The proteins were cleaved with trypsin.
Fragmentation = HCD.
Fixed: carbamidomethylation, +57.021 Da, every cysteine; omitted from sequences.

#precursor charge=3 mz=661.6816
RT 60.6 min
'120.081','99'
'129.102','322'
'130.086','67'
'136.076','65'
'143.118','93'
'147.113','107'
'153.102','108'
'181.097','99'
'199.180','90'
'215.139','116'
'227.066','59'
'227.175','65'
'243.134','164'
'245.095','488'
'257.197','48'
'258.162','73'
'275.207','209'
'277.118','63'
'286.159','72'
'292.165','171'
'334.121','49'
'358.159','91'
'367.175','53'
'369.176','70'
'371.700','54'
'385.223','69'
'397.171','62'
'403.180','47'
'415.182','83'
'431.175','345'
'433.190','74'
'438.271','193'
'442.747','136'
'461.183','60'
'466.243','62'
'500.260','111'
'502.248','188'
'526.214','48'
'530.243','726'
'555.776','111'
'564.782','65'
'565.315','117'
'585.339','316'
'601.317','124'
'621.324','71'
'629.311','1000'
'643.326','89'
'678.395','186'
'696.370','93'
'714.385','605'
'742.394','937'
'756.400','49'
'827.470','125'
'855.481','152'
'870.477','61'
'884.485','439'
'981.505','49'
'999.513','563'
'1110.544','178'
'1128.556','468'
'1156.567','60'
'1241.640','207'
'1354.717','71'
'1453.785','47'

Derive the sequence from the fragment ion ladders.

Converting the precursor at m/z 661.6816 (3+) to neutral mass gives 1982.023 Da.

The y series is read from the C-terminus and starts from water plus a proton (19.018):
y1 147.113: +128.095 = K
y2 275.207: +128.094 = K
y3 438.271: +163.064 = Y
y4 585.339: +147.068 = F
y5 714.385: +129.046 = E
y6 827.470: +113.085 = L/I
y7 884.485: +57.015 = G
y8 999.513: +115.028 = D
y9 1128.556: +129.043 = E
y10 1241.640: +113.084 = L/I
y11 1354.717: +113.077 = L/I
y12 1453.785: +99.068 = V
From the last y ion up to MH+: 529.25 = an unread stretch

Take a proton (1.007) as the start and read the b series from the N-terminus:
b2 245.095: +244.088 = a gap that may be D + E, or M(+15.99) + P (this step gives no order)
b3 431.175: +186.080 = W
b4 530.243: +99.068 = V
b5 629.311: +99.068 = V
b6 742.394: +113.083 = L/I
b7 855.481: +113.087 = L/I
b ion 1156.567: +301.086 = an unread stretch

These singly charged ions give only part of the sequence: <gap 244.088>WVVLLEDGLEFYKK. Read L as L or I.

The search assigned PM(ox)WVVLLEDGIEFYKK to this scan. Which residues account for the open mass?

244.088 = PM(ox) (calculated 244.088)
The whole peptide comes to 1982.022 Da, against 1982.023 measured.

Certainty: very high, 99%
Ions assigned:
120.081 imm F
129.102 y1-18
130.086 y1-17
136.076 imm Y
147.113 y1
181.097 b2-64
199.180 int LL-28
215.139 int LE-28
227.175 int LL
243.134 int LE
245.095 b2
257.197 y2-18
275.207 y2
277.118 int EF
292.165 int YK
334.121 int M(ox)W
358.159 int LED
367.175 b3-64
385.223 int WVV
403.180 a3
415.182 int LEDG
431.175 b3
433.190 int M(ox)WV
438.271 y3
442.747 y7^2
466.243 b4-64
500.260 y8^2
502.248 a4
530.243 b4
555.776 y9-18^2
564.782 y9^2
565.315 b5-64
585.339 y4
601.317 a5
621.324 y10^2
629.311 b5
678.395 b6-64
696.370 y5-18
714.385 y5
742.394 b6
827.470 y6
855.481 b7
884.485 y7
981.505 y8-18
999.513 y8
1110.544 y9-18
1128.556 y9
1156.567 b10
1241.640 y10
1354.717 y11
1453.785 y12